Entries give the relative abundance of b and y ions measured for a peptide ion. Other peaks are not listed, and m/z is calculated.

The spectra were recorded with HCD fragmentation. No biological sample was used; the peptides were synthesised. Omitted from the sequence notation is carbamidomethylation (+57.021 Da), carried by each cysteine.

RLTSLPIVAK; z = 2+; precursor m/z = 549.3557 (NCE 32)
147.113 [39] [y1]
218.150 [66] [y2]
270.192 [1] [b2]
286.182 [3] [b5^2]
317.218 [25] [y3]
334.708 [55] [b6^2]
371.240 [1] [b3]
391.250 [8] [b7^2]
430.302 [1] [y4]
440.784 [8] [b8^2]
458.272 [3] [b4]
476.303 [1] [b9^2]
527.355 [9] [y5]
571.356 [66] [b5]
668.409 [2] [b6]
727.471 [1] [y7]
781.493 [100] [b7]
828.519 [2] [y8]
880.561 [49] [b8]
941.603 [2] [y9]
951.599 [29] [b9]

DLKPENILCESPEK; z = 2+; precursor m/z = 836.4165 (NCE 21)
147.113 [3] [y1]
229.118 [3] [b2]
357.213 [18] [b3]
373.208 [9] [y3]
454.266 [1] [b4]
460.240 [12] [y4]
583.309 [3] [b5]
589.283 [2] [y5]
658.314 [13] [y11^2]
697.352 [1] [b6]
722.361 [51] [y12^2]
749.313 [7] [y6]
778.903 [84] [y13^2]
810.436 [5] [b7]
862.398 [8] [y7]
923.520 [4] [b8]
975.482 [2] [y8]
1083.550 [1] [b9]
1089.525 [3] [y9]
1212.593 [6] [b10]
1218.567 [1] [y10]
1299.625 [5] [b11]
1315.620 [100] [y11]
1443.715 [1] [y12]
1525.720 [2] [b13]

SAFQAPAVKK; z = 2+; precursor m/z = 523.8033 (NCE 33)
147.113 [53] [y1]
159.076 [27] [b2]
271.687 [3] [y5^2]
275.208 [25] [y2]
306.145 [15] [b3]
371.235 [5] [y7^2]
374.276 [10] [y3]
434.203 [3] [b4]
444.769 [32] [y8^2]
480.287 [6] [y9^2]
542.366 [74] [y5]
613.403 [100] [y6]
741.462 [43] [y7]
888.530 [38] [y8]

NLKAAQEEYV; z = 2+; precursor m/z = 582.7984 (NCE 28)
118.086 [12] [y1]
228.134 [13] [b2]
281.150 [55] [y2]
313.685 [2] [b6^2]
356.229 [3] [b3]
378.206 [12] [b7^2]
410.192 [1] [y3]
427.266 [7] [b4]
442.727 [15] [b8^2]
498.303 [10] [b5]
626.362 [14] [b6]
755.405 [26] [b7]
884.447 [100] [b8]
937.463 [11] [y8]
1047.510 [12] [b9]

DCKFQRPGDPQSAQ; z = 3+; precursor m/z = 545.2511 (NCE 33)
147.076 [100] [y1]
218.114 [16] [y2]
276.065 [11] [b2]
305.146 [3] [y3]
404.160 [2] [b3]
418.198 [2] [b6^2]
495.235 [10] [b8^2]
530.257 [5] [y5]
551.228 [3] [b4]
552.748 [40] [b9^2]
601.275 [5] [b10^2]
665.304 [14] [b11^2]
679.287 [2] [b5]
708.820 [11] [b12^2]
744.338 [6] [b13^2]
835.388 [4] [b6]
989.462 [2] [b8]
1104.489 [11] [b9]

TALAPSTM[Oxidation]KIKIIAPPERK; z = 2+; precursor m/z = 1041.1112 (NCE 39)
147.113 [5] [y1]
173.092 [94] [b2]
286.176 [100] [b3]
303.214 [20] [y2]
357.213 [14] [b4]
529.309 [8] [y4]
626.362 [90] [y5]
697.399 [53] [y6]
810.483 [43] [y7]
923.567 [83] [y8]
1051.662 [81] [y9]
1164.746 [57] [y10]
1292.841 [24] [y11]